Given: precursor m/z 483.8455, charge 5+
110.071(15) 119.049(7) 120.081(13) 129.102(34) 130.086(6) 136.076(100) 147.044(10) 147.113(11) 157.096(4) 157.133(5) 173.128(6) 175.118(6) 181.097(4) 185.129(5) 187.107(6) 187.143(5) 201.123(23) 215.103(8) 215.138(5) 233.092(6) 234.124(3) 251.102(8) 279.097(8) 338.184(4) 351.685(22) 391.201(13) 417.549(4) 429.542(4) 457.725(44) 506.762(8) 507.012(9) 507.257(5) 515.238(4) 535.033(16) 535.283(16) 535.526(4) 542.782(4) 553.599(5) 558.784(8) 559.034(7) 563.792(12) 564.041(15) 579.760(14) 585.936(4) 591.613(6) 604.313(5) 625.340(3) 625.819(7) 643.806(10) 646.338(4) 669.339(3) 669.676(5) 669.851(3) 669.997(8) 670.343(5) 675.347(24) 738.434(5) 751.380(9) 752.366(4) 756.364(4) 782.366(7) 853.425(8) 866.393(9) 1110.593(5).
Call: YDLSGRPLNIKEDPDGENARR, high, 90%
Modifications: none
Precursor mass error: -1.1 ppm
Matched intensity: 45%
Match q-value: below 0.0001
Precursor neutral mass: 2414.191 Da
Order not fixed by the main ion series: Y1-D2, G5-I10, P14-D15, G16-R20
Annotated peaks: 136.076 [immonium Y] | 173.128 [int. LS-CO] | 175.118 [y1] | 201.123 [int. LS] | 251.102 [a2] | 279.097 [b2] | 351.685 [y6++] | 429.542 [y11+++] | 457.725 [y8++] | 515.238 [y9++] | 579.760 [y10++] | 643.806 [y11++] | 646.338 [y17+++] | 675.347 [y18+++] | 751.380 [b13++] | 853.425 [y15-H2O++]

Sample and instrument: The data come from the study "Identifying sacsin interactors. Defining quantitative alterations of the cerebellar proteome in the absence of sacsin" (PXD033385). Species listed for the study: Homo sapiens and Mus musculus. The sample: strain: C57BL/6; material: cerebellum; genotype: wild type; extract: whole tissue lysate (8 M urea); method: Orbitrap Exploris 480. Digest: trypsin. Precursor fragmentation: HCD.